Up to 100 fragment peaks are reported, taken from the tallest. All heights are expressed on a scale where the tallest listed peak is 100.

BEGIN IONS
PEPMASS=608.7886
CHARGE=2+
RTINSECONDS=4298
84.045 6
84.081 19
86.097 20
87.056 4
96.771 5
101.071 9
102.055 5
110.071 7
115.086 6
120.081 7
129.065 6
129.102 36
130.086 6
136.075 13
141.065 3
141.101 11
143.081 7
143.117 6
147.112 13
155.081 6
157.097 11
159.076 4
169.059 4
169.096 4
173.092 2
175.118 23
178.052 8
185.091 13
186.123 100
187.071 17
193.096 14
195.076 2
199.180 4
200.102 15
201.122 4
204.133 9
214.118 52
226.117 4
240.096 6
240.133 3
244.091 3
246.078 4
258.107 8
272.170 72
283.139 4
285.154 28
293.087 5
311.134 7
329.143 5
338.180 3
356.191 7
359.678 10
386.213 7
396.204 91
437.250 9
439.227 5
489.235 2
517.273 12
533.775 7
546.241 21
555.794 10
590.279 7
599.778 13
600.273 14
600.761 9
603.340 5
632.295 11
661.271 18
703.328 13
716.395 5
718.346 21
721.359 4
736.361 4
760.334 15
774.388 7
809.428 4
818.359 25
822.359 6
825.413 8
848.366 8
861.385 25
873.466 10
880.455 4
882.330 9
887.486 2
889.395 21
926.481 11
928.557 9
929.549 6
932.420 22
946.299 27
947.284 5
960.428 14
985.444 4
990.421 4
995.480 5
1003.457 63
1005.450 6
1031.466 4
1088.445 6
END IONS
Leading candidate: [Carbamidomethyl]-GVAATVDC[Carbamidomethyl]PNR
How sure: 60%
Also possible: anything else, probability 40%
Precursor neutral mass: 1215.563 Da
Interpreted peaks: 175.118 (y1), 386.213 (y3), 546.241 (y4), 661.271 (y5), 760.334 (y6), 861.385 (y7), 932.420 (y8), 1003.457 (y9), 214.118 (b2), 285.154 (b3), 356.191 (b4), 985.444 (y9-H2O), 338.180 (b4-H2O), 439.227 (b5-H2O), 87.056 (a1), 186.123 (a2), 599.778 (precursor-H2O^2+), 600.273 (precursor-NH3^2+)

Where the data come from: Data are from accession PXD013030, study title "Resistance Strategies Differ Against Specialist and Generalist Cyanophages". Sample details: organism: Synechococcus; treatment: cyanophage infection. The protein sample was treated with trypsin for digestion. Mass spectrometer: Q Exactive. Fragmentation method: HCD.